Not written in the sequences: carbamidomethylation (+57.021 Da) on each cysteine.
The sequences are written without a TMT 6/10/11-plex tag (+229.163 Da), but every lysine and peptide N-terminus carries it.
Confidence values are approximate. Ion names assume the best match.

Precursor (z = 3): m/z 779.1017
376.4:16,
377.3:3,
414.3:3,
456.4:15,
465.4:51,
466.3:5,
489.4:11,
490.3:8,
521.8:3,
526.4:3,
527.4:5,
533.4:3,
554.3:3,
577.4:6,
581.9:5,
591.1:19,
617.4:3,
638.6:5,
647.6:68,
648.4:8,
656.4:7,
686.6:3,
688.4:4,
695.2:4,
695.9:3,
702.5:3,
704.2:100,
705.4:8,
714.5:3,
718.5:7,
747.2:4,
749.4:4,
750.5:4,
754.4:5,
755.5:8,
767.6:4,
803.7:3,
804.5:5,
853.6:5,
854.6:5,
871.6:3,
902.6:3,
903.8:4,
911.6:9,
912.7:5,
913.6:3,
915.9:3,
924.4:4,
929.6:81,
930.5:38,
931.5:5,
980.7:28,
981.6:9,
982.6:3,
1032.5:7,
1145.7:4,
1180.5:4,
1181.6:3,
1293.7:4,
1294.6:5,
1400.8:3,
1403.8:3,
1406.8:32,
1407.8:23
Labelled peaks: y1+ +K (376.4) | y2+ +I (489.4) | y3+ +Q (617.4) | y4+ +T (718.5) | y6+ +PN (929.6) | y6++ (465.4) | y7++ +I (521.8) | y10++ +TDL (686.6) | b4+ (749.4) | b8+ (1180.5) | b8++ (591.1) | b9+ +L (1293.7) | b9++ (647.6) | b10+ +I (1406.8) | b10++ (704.2) | b15++ (980.7) | y6-H2O+ (911.6) | y6-H2O++ (456.4) | y1+ iso1 (377.3) | y6-H2O+ iso1 (912.7) | y6+ iso1 (930.5) | b8+ iso1 (1181.6) | b10+ iso1 (1407.8)
Proposed sequence: YQEVTNTDLIPNTQIK
Chance of being right: 99%
Mods: only the fixed ones; Molecular formula: C98[13C]8H173N23[15N]2O33; Monoisotopic mass: 2334.2837 Da; Error: -0.2 ppm; Bonds covered: 9 of 15; Species: Homo sapiens; Order taken from the database: Y1-V4, T5-N6, T7-D8, P11-N12

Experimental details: The sample material stems from Homo sapiens. Protein cleavage by trypsin. Mass spectrometer: Orbitrap Fusion Lumos. Fragmentation method: CID. Fragment tolerance: 0.5 m/z.